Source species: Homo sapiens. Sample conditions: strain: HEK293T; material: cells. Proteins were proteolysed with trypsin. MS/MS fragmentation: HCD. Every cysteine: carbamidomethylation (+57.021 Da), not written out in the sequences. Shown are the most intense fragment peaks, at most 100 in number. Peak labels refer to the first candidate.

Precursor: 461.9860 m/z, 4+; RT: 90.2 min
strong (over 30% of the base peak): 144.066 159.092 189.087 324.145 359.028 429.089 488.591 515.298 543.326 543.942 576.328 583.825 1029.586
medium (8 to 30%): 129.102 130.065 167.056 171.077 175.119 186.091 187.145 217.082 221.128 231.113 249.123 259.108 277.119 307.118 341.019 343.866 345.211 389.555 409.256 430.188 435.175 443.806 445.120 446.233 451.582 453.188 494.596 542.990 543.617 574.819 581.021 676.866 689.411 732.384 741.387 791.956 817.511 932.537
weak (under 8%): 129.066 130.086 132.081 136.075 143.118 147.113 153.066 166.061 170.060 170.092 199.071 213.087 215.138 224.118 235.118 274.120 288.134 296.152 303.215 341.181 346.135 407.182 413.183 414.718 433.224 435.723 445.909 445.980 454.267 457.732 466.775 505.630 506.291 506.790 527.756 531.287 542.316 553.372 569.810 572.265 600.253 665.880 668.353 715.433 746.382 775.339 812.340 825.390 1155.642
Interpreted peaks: 159.09 is immonium W | 175.12 is y1+ | 189.09 is a2+ | 199.07 is b2-H2O+ | 213.09 is internal PD | 217.08 is b2+ | 221.13 is internal TF-CO | 231.11 is internal TF-H2O | 235.12 is internal HP | 249.12 is internal TF | 259.11 is internal FE-H2O | 274.12 is internal LC | 277.12 is internal FE | 296.15 is internal WH-CO | 303.22 is y2+ | 324.15 is internal WH | 341.18 is internal PDK | 343.87 is y8+++ | 345.21 is y5++ | 346.14 is b3-H2O+ | 389.56 is y9+++ | 409.26 is y6++ | 433.22 is y13++++ | 435.18 is internal EWH-H2O | 451.58 is y10+++ | 453.19 is internal EWH | 454.27 is internal PDKL | 457.73 is prec-NH3++++ | 466.78 is y7++ | 494.60 is y11+++ | 506.29 is y8-H2O++ | 506.79 is y8-NH3++ | 515.30 is y8++ | 543.62 is y12+++ | 574.82 is y9-H2O++ | 576.33 is y4+ | 583.83 is y9++ | 600.25 is internal FEWH | 668.35 is y10-NH3++ | 676.87 is y10++ | 689.41 is y5+ | 732.38 is y11-H2O++ | 741.39 is y11++ | 817.51 is y6+ | 932.54 is y7+ | 1029.59 is y8+
Top candidate: DTFEWHPDKLLCKR
Estimated probability: 99%
Molecular formula: C83H125N23O23S; Monoisotopic mass: 1843.9039 Da; Bond coverage: 12 of 13; Species: Homo sapiens; Residues whose order the peaks leave open: L11-C12